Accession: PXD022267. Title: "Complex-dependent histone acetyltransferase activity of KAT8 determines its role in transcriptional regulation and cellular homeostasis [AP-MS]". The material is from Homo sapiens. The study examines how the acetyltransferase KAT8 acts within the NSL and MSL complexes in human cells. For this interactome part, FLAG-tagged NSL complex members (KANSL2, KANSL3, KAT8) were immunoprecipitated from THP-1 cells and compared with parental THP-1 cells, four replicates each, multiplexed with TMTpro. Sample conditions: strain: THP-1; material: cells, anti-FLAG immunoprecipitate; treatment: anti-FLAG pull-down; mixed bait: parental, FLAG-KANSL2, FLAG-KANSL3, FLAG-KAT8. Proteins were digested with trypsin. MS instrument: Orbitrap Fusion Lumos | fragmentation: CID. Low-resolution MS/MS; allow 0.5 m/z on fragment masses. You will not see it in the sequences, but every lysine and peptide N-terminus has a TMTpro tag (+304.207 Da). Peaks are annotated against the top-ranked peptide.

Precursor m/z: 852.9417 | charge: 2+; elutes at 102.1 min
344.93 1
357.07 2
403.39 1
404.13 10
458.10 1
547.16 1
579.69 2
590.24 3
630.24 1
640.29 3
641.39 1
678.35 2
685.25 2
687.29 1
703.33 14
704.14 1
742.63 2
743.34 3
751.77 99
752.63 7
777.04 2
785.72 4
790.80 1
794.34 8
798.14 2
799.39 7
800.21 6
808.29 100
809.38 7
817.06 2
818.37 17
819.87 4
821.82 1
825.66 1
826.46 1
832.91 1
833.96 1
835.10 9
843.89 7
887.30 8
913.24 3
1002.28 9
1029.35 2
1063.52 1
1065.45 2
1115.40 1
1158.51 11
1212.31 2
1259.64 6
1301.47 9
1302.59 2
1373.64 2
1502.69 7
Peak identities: 818.37 b4, 703.33 b3, 1158.51 b7, 404.13 b1, 1301.47 y11, 1002.28 y9, 887.30 y8, 843.89 precursor-H2O 2+, 1502.69 b10, 1259.64 b8, 590.24 b2, 1373.64 b9, 1302.59 y11 M+1, 547.16 y5, 704.14 b3 M+1
Assignment: VWLDPNETNEIA
P(correct): 0.99
Chemical formula: C70[13C]7H118N16[15N]2O25 | Calculated mass: 1703.8691 Da | Precursor error: -0.2 ppm | From protein: Large ribosomal subunit protein eL19 (RPL19, P84098) | Protein positions: 22-33 | Taxon: Homo sapiens | Precursor neutral mass: 1703.869 Da